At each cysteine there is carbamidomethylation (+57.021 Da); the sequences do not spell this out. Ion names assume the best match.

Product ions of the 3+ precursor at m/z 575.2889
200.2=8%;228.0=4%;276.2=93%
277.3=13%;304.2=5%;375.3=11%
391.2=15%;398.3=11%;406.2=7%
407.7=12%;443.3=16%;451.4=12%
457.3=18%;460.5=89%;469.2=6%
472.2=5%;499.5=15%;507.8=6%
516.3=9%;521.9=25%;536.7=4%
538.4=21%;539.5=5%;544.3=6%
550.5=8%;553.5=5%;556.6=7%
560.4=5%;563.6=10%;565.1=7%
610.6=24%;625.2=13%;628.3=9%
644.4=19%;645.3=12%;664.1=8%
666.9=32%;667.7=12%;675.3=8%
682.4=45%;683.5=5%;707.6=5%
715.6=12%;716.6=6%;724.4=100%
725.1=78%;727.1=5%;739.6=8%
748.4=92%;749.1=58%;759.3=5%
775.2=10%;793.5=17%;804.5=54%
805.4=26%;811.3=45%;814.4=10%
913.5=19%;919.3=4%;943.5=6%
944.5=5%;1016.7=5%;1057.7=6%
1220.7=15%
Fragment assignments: y2+ 304.2 | y3+ 375.3 | y4+ 538.4 | y5+ 625.2 | y6+ 682.4 | y7+ 811.3 | y7++ 406.2 | y11++ 628.3 | b2+ 200.2 | b4+ 398.3 | b5+ 469.2 | b8+ 814.4 | b8++ 407.7 | b9+ 913.5 | b9++ 457.3 | b10++ 521.9 | b11++ 550.5 | b13++ 675.3 | b15++ 775.2 | y7-H2O+ 793.5 | b5-H2O+ 451.4 | y4+ M+1 539.5 | y6+ M+1 683.5
Top hit: KAVVACQGVEGSYAER
Confidence: 0.99
Mass error: +5.2 ppm | Residues the ladder does not order: K1-A2, C6-G8

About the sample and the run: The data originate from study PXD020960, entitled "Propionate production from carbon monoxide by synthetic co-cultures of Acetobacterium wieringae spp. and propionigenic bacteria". The study's record names Acetobacterium wieringae and Anaerotignum neopropionicum DSM 3847. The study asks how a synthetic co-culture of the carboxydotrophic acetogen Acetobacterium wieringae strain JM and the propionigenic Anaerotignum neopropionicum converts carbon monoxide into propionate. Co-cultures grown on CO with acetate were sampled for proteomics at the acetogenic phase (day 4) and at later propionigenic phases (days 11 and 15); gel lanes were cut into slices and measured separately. Cell pellets lysed in SDS buffer with sonication; 60 µg protein run shortly on SDS-PAGE, lane cut into four slices, reduced, alkylated, in-gel trypsin digested, C18 cleanup; nanoLC C18 reversed phase, LTQ-Orbitrap XL positive mode, data-dependent CID MS/MS, label-free quantitation. Sample conditions: strain: Acetobacterium wieringae strain JM + Anaerotignum neopropionicum DSM 3847; material: cell pellet; treatment: carbon monoxide with 20 mM acetate; medium: basal medium with 1 mM formate, 0.1 g/L yeast extract, 20 mM acetate, CO/N2/CO2 (50:30:20) headspace; time: day 15; extract: SDS lysate, in-gel trypsin digest; fraction: gel slice 1. The sample was digested using trypsin. Fragmentation by CID. MS2 resolution: low (0.5 m/z tolerance).